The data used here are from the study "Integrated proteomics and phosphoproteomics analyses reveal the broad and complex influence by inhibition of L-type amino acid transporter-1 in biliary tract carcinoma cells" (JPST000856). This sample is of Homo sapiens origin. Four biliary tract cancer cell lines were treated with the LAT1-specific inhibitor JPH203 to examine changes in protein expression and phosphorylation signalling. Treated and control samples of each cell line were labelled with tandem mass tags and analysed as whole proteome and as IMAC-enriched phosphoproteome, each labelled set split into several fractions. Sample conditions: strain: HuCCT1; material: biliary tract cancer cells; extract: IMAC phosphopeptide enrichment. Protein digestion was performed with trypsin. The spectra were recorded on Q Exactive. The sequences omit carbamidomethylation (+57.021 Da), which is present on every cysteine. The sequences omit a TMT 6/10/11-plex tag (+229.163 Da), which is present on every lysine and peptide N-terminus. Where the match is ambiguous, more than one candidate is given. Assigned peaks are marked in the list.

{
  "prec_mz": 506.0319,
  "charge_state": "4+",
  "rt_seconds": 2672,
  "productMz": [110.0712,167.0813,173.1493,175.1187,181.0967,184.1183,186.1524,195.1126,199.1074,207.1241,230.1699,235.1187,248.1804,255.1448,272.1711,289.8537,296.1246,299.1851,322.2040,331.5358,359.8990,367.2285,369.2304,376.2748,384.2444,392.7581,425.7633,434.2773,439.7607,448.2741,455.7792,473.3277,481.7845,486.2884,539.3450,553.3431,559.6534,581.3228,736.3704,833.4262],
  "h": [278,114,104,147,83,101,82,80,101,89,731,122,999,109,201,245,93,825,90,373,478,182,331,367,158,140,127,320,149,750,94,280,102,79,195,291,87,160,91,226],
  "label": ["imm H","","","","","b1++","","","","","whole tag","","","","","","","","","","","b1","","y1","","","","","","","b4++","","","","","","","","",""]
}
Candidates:
1) HGEKQT[Phospho]PDTLK: 0.75
2) HGEKQTPDT[Phospho]LK: 0.15